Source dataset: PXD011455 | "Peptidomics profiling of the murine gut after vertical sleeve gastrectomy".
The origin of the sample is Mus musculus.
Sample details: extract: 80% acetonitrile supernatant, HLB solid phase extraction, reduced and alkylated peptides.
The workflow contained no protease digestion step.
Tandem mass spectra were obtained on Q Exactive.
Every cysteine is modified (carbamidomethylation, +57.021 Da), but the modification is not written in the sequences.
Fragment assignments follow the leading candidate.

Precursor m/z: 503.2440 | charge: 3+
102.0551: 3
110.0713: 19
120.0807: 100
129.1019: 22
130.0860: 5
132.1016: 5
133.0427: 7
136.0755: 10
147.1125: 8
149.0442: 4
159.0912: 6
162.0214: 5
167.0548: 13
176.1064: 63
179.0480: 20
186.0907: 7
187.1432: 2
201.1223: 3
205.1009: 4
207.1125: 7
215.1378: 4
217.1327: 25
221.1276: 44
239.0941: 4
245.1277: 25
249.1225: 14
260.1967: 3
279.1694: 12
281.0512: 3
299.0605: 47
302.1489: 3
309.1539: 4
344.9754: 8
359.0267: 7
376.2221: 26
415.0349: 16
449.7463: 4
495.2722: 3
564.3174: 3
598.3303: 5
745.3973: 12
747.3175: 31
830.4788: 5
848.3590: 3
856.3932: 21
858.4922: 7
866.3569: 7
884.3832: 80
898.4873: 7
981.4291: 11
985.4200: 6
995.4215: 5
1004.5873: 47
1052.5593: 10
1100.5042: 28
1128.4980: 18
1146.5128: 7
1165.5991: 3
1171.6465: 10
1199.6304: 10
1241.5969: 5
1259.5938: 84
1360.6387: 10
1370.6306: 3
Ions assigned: 132.10 y(1) +L, 279.17 y(2) +F, 376.22 y(3) +P, 1259.59 y(10), 1360.64 y(11) +T, 249.12 b(2) +FT, 495.27 y(4)-18, 221.13 a(2), 747.32 PRFCAD internal, 110.07 immonium H, 120.08 immonium F, 133.04 immonium C(cam)
Putative peptide: FTPRFCADHPFL - secure, 99%
PTMs: only the fixed ones; Error: +1.6 ppm; Bonds covered: 5 of 11; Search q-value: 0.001; Measured neutral mass: 1506.710 Da; Order taken from the database: P3-H9